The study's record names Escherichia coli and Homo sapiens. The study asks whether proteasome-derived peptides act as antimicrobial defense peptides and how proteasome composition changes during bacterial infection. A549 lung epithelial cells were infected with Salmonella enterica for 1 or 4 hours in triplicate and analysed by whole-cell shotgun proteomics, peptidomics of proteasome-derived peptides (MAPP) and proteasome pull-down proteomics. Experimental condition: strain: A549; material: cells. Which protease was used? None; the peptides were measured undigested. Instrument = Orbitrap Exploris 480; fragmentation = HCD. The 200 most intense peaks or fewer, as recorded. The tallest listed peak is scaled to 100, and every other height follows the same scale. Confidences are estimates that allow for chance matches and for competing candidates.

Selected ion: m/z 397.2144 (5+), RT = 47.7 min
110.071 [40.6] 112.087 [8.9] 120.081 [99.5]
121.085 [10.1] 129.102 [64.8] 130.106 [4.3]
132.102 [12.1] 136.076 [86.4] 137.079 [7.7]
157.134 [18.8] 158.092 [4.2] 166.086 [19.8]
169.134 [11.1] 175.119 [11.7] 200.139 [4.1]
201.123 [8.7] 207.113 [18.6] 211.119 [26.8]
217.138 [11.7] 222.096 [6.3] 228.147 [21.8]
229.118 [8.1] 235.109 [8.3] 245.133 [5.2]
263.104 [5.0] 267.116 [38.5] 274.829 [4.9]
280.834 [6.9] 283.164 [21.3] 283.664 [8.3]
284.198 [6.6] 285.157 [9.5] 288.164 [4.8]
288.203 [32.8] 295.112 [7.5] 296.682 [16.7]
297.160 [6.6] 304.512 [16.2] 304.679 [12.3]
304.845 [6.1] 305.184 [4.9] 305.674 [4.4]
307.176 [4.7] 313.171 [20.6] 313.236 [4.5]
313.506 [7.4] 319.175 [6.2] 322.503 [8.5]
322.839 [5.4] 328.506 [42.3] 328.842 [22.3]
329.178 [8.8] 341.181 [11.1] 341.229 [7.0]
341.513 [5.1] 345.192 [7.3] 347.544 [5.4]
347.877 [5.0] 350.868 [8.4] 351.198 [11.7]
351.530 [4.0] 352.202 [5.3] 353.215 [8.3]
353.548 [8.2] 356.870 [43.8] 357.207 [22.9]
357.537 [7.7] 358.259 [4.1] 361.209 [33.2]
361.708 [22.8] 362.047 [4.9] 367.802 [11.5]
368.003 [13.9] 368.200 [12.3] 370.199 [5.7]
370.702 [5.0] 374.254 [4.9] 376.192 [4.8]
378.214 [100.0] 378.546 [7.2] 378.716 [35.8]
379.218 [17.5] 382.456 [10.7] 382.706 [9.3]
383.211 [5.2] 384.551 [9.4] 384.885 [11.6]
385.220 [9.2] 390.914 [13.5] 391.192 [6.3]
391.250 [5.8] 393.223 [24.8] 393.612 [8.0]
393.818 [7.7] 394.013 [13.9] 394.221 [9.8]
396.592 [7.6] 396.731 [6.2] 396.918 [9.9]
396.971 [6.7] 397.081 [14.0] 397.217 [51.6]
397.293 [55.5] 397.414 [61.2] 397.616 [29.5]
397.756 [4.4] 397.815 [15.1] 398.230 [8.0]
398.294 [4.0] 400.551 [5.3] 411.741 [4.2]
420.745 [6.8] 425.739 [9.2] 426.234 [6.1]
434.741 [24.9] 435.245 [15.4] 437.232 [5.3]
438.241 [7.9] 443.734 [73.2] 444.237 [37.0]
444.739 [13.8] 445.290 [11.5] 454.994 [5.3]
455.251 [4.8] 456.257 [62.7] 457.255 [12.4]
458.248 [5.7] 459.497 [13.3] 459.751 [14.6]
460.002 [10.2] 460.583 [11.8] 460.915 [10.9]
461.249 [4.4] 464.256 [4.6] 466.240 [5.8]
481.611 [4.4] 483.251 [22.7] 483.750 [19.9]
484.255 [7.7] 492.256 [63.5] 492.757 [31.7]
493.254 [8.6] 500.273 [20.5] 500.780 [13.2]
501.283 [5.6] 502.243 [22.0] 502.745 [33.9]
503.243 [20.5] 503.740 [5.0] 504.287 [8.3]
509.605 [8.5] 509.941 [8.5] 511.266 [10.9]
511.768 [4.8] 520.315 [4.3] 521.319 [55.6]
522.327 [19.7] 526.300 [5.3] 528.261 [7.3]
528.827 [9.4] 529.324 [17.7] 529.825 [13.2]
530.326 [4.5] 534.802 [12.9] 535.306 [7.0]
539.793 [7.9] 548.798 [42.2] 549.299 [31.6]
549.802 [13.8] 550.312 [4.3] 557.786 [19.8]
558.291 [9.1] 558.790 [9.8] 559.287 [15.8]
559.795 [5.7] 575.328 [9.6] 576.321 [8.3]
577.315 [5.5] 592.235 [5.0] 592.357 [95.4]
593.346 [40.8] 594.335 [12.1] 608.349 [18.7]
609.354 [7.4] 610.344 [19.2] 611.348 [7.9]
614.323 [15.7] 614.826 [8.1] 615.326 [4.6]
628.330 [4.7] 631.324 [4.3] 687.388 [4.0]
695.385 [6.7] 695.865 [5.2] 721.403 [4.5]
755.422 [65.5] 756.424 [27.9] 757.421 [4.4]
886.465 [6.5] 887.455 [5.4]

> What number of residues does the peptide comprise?
Peptide length = 16 residues.

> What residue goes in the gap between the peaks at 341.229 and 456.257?
The gap is 115.028, which matches aspartate (D), residue mass 115.027.

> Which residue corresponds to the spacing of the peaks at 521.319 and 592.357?
A difference of 71.038 is observed; it matches alanine (A), residue mass 71.037.

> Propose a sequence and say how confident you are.
ARLDHKFDLMYAKRAF
Assignment confidence: 99%
Other contenders: none

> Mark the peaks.
110.071 = imm H; 112.087 = imm R-NH3; 120.081 = imm F; 121.085 = imm F isotope; 136.076 = imm Y; 137.079 = imm Y isotope; 166.086 = y1; 200.139 = internal-AK; 201.123 = internal-LD-CO; 207.113 = internal-YA-CO; 211.119 = b2-NH3; 217.138 = internal-LM-CO; 228.147 = b2; 229.118 = internal-LD; 235.109 = internal-YA; 245.133 = internal-LM; 263.104 = internal-FD; 267.116 = internal-MY-CO; 288.164 = y5-NH3^2+; 295.112 = internal-MY; 296.682 = y5^2+; 297.160 = b5^2+; 313.236 = a3; 328.506 = b8^3+; 328.842 = b8^3+ isotope; 329.178 = b8^3+ 2nd isotope; 341.229 = b3; 361.209 = b6^2+; 361.708 = b6^2+ isotope; 378.214 = y6^2+; 378.716 = y6^2+ isotope; 379.218 = y6^2+ 2nd isotope; 385.220 = internal-RLD; 393.223 = y3; 393.612 = parent-H2O^5+; 397.217 = parent^5+; 397.414 = parent^5+ isotope; 397.616 = parent^5+ 2nd isotope; 397.815 = parent^5+ 3rd isotope; 425.739 = b7-H2O^2+; 426.234 = b7-NH3^2+; 434.741 = b7^2+; 435.245 = b7^2+ isotope; 438.241 = b4-H2O; 443.734 = y7^2+; 444.237 = y7^2+ isotope; 444.739 = y7^2+ 2nd isotope; 456.257 = b4; 483.251 = b8-H2O^2+; 483.750 = b8-H2O^2+ isotope; 484.255 = b8-H2O^2+ 2nd isotope; 492.256 = b8^2+; 492.757 = b8^2+ isotope; 500.273 = y8^2+; 500.780 = y8^2+ isotope; 501.283 = y8^2+ 2nd isotope; 504.287 = y4-NH3; 509.605 = y12^3+; 509.941 = y12^3+ isotope; 521.319 = y4; 522.327 = y4 isotope; 539.793 = b9-H2O^2+; 548.798 = b9^2+; 549.299 = b9^2+ isotope; 549.802 = b9^2+ 2nd isotope; 557.786 = y9^2+; 558.291 = y9^2+ isotope; 558.790 = y9^2+ 2nd isotope; 575.328 = y5-NH3; 592.357 = y5; 614.323 = b10^2+; 614.826 = b10^2+ isotope; 615.326 = b10^2+ 2nd isotope; 631.324 = y10^2+; 721.403 = b6; 755.422 = y6; 756.424 = y6 isotope; 757.421 = y6 2nd isotope; 886.465 = y7